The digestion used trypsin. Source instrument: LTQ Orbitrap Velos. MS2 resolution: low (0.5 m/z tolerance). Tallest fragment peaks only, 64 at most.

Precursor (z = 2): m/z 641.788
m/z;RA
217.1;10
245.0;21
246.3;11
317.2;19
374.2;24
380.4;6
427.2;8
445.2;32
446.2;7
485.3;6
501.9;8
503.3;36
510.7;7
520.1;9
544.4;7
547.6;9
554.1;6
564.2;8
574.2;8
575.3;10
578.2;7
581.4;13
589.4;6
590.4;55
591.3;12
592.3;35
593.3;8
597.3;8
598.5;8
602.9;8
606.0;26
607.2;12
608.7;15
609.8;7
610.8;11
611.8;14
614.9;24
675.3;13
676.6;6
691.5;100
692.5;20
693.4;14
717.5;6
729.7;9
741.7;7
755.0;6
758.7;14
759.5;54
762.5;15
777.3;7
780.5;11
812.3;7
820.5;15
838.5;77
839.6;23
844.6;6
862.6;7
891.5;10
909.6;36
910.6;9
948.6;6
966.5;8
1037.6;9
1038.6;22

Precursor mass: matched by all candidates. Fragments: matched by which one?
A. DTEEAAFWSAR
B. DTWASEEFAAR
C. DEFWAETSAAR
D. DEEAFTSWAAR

Choice D (DEEAFTSWAAR).

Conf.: 0.99
Matched peaks:
246.3 → y2 +AR
317.2 → y3 +A
503.3 → y4 +W
590.4 → y5 +S
691.5 → y6 +T
838.5 → y7 +F
909.6 → y8 +A
1038.6 → y9 +E
520.1 → y9^2
245.0 → b2 +DE
374.2 → b3 +E
445.2 → b4 +A
592.3 → b5 +F
780.5 → b7 +TS
966.5 → b8 +W
1037.6 → b9 +A
485.3 → y4-H2O
820.5 → y7-H2O
891.5 → y8-H2O
427.2 → b4-H2O
574.2 → b5-H2O
675.3 → b6-H2O
948.6 → b8-H2O
217.1 → a2
446.2 → b4 13C
591.3 → y5 13C
593.3 → b5 13C
692.5 → y6 13C
839.6 → y7 13C
910.6 → y8 13C